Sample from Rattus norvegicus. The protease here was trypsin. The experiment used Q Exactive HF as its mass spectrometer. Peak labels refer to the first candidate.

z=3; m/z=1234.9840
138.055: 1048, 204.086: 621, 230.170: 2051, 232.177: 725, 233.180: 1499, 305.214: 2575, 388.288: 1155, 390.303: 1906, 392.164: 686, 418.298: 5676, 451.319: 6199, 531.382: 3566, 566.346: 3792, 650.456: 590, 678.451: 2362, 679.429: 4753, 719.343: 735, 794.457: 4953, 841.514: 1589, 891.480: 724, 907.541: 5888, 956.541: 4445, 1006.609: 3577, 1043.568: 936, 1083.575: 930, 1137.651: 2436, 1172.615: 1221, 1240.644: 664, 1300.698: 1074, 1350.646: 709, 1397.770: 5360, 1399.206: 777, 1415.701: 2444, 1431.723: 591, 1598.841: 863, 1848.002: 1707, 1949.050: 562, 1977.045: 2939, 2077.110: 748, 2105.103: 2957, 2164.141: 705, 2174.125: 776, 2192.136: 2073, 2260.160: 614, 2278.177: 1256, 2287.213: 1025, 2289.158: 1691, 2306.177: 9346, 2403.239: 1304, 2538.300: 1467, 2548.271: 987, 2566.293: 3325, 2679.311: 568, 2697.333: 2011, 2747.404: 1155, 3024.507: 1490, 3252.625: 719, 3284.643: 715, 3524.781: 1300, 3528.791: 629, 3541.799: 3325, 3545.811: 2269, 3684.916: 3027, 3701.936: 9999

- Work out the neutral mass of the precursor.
  3701.930 Da [(m/z − 1.00728) × 3].

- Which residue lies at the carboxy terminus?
  That is lysine (K).

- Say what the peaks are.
  451.319: y1 +K(tmtpro)
566.346: y2 +D
679.429: y3 +I
794.457: y4 +D
907.541: y5 +L
1006.609: y6 +V
1137.651: y7 +M
1397.770: y9 +PY
1598.841: y11 +SN
2747.404: y18
1431.723: y19^2 +D
418.298: b1 +(tmtpro)-I
531.382: b2 +L
678.451: b3 +F
841.514: b4 +Y
956.541: b5 +D
1043.568: b6 +S
1172.615: b7 +E
1415.701: b9 +QD
1848.002: b10 +K(tmtpro)
1977.045: b11 +E
2105.103: b12 +Q
2192.136: b13 +S
2306.177: b14 +N
2403.239: b15 +P
2566.293: b16 +Y
2697.333: b17 +M
3024.507: b20 +VLD
3252.625: b22 +ID
2174.125: b13-H2O
2289.158: b14-NH3
2548.271: b16-H2O
2679.311: b17-H2O
390.303: a1
650.456: a3
1949.050: a11
2077.110: a12
2164.141: a13
2278.177: a14
2538.300: a16
392.164: internal PYM
719.343: internal PYMVLD
305.214: cleaved tag

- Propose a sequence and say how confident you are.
  (tmtpro)-ILFYDSEQDK(tmtpro)EQSNPYMVLDIDK(tmtpro)
Estimated probability: 99%
Alternative assignments: -

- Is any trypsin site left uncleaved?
  1; cleavage was missed after K10.

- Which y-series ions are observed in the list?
  y1, y2, y3, y4, y5, y6, y7, y9, y11, y18 and y19.

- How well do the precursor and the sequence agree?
  Calculation gives m/z 1234.9846, hence an error of -0.5 ppm.

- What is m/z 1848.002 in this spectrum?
  You are looking at b10 at m/z 1848.002, which corresponds to the first 10 residues (ILFYDSEQDK), charge 1+.